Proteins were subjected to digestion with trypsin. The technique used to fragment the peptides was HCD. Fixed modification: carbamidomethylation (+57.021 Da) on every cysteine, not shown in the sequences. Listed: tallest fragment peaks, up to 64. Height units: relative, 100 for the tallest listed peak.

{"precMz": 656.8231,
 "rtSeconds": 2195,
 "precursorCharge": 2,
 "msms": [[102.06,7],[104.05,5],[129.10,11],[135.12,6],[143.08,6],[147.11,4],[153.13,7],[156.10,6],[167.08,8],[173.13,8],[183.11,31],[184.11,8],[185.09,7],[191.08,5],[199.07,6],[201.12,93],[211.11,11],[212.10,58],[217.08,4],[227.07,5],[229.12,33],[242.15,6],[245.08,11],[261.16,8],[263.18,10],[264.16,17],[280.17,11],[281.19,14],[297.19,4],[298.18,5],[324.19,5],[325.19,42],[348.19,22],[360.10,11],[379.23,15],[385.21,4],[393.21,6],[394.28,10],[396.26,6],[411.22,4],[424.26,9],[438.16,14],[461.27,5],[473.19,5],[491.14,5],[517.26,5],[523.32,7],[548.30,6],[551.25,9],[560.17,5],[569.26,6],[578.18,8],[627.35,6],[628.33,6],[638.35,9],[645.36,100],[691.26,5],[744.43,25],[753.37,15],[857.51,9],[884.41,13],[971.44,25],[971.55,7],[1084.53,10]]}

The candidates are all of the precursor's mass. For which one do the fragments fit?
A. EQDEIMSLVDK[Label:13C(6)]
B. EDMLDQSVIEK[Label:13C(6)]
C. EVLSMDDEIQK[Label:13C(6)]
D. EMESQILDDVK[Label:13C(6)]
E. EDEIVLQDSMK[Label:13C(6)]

EVLSMDDEIQK[Label:13C(6)], option C. A count of matched b and y ions gives 1 for A, 2 for B, 10 for C, 2 for D and 2 for E.

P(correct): 99%
Assignments:
102.06 a1+
104.05 imm. M
135.12 y1-H2O+
153.13 y1+
201.12 a2+
211.11 b2-H2O+
229.12 b2+
263.18 y2-H2O+
264.16 y2-NH3+
281.19 y2+
324.19 b3-H2O+
360.10 int. DDE
394.28 y3+
411.22 b4-H2O+
473.19 int. DDEI
491.14 int. MDDE
523.32 y4+
638.35 y5+
753.37 y6+
884.41 y7+
971.44 y8+
1084.53 y9+